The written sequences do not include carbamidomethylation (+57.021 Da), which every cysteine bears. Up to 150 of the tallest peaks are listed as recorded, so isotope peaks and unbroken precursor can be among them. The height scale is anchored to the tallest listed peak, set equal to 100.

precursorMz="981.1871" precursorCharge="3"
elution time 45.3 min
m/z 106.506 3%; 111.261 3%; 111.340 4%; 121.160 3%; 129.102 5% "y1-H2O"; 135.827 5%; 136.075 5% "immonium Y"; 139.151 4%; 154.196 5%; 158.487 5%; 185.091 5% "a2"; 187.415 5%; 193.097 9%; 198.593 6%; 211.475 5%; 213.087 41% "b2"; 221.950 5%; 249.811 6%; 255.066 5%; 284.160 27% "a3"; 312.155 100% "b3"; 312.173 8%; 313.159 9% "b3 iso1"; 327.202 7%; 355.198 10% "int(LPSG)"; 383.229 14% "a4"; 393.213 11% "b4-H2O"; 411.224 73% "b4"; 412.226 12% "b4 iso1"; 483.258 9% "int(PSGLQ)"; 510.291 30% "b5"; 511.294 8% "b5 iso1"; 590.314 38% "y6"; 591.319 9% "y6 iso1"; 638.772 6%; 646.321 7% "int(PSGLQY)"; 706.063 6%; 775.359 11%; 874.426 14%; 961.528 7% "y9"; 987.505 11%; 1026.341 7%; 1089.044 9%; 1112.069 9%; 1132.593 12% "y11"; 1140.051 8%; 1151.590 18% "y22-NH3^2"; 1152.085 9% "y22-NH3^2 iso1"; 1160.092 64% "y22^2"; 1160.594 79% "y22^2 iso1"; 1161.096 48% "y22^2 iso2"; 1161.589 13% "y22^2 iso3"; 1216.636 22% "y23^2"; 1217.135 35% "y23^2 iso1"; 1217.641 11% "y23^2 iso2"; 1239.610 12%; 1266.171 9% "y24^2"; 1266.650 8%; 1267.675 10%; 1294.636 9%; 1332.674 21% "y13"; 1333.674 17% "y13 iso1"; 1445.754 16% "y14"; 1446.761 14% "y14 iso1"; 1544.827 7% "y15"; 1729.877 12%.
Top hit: (+26.02)-EGVVVLPSGLQYEVIAEGNDKKPSATSK
Probability correct: 0.40

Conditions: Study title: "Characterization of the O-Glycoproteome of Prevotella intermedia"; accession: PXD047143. Biological source: Prevotella intermedia ATCC 25611 = DSM 20706. Sample conditions: strain: ATCC 25611. Protein cleavage by trypsin. Data were collected on Orbitrap Fusion Lumos.